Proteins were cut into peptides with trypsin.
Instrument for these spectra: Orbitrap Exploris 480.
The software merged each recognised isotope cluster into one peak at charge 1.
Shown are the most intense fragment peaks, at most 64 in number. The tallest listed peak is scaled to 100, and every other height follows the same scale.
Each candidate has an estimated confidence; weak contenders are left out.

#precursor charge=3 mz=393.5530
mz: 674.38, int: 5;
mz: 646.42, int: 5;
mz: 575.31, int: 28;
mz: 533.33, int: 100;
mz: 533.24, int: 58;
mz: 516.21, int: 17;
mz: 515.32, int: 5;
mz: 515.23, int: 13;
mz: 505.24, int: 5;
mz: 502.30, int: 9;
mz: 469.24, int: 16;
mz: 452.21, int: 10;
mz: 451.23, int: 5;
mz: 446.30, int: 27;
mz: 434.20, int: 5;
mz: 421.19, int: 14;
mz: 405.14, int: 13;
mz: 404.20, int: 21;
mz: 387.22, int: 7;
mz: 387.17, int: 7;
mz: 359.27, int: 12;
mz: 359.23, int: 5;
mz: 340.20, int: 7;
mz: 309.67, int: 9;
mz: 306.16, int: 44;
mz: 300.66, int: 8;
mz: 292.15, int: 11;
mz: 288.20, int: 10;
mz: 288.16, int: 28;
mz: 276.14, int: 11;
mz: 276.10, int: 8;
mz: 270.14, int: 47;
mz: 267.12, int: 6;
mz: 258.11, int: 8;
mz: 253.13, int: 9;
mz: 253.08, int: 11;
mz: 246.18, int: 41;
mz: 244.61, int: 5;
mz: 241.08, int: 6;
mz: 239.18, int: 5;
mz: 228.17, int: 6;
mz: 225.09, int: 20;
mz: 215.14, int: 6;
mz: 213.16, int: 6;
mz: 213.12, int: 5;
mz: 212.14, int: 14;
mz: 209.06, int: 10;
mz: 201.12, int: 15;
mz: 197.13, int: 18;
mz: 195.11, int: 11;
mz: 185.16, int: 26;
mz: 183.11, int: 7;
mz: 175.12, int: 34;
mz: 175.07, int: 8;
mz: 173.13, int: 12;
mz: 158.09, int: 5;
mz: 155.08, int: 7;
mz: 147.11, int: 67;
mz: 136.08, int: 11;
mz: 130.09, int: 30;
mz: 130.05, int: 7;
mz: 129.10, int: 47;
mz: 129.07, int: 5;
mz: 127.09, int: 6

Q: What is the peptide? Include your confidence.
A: KM(+15.99)QEISSLVK
Conf.: 99%

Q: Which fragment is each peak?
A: 129.10 y1-H2O, 130.09 y1-NH3, 147.11 y1, 173.13 internal IS-CO, 175.07 internal SS, 183.11 internal IS-H2O, 185.16 internal LV-CO, 201.12 internal IS, 212.14 b2-CH4SO, 213.16 internal LV, 215.14 y4-NH3 2+, 228.17 y2-H2O, 246.18 y2, 258.11 internal QE, 267.12 b4 2+, 270.14 internal ISS-H2O, 276.10 internal M(+15.99)Q, 276.14 b2, 288.16 internal ISS, 340.20 b3-CH4SO, 359.27 y3, 387.17 b3-NH3, 387.22 internal SSLV, 404.20 b3, 405.14 internal M(+15.99)QE, 446.30 y4, 469.24 b4-CH4SO, 505.24 a4, 515.23 b4-H2O, 515.32 y5-H2O, 516.21 b4-NH3, 533.24 b4, 533.33 y5, 646.42 y6

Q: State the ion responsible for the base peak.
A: You are looking at y5 at m/z 533.33, which corresponds to the last 5 residues (SSLVK), charge 1+.

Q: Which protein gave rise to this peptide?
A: Serine-protein kinase ATM (ATM, Q13315), residues 93 to 102.

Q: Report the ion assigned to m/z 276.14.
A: You are looking at b2 at m/z 276.14, which corresponds to the first 2 residues (KM), charge 1+.